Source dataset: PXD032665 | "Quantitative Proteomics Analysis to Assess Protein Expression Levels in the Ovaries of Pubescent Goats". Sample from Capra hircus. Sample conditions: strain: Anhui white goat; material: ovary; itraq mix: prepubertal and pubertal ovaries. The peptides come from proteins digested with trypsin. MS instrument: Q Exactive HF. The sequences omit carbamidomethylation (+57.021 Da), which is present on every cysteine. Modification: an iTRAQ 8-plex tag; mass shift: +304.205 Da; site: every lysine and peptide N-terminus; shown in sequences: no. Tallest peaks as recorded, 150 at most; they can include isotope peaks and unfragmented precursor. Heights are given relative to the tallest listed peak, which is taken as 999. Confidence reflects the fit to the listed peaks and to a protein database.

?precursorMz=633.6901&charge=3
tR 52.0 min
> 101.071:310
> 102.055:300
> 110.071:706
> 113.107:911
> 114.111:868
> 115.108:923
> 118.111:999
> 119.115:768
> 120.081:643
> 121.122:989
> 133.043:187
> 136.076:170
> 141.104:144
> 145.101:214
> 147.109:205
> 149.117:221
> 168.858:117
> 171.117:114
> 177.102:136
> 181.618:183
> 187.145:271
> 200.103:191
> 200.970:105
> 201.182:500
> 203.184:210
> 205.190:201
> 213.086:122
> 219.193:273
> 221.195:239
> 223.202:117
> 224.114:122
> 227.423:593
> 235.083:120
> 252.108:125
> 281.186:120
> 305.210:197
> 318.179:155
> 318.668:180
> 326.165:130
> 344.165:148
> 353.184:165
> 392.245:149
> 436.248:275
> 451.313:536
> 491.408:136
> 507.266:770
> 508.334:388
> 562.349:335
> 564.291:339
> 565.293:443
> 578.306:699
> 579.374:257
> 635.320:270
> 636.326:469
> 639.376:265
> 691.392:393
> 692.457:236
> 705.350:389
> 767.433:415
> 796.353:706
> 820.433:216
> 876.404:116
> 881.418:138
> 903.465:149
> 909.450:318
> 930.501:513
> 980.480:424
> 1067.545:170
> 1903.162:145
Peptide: MEACLAQVLQK
Probability: 99%
Competing matches: none close
PTMs: only the fixed ones
Elemental formula: C68[13C]14H143N21[15N]2O23S2
Cleavages seen: 9 of 10
Protein: CLIP-associating protein 1 (CLASP1, A0A452FN75)
Protein positions: 5-15
Taxon: Capra hircus
Measured neutral mass: 1898.048 Da
Order taken from the database: Q7-V8
Peak annotations: imm Q 101.071 | imm E 102.055 | reporter ion 113.107 | reporter ion 114.111 | reporter ion 115.108 | reporter ion 118.111 | reporter ion 119.115 | reporter ion 121.122 | imm C(cam) 133.043 | cleaved tag 305.210 | b1 436.248 | y1 451.313 | y2-NH3 562.349 | b2 565.293 | y2 579.374 | b3 636.326 | y3 692.457 | b4 796.353 | b5 909.450 | b6 980.480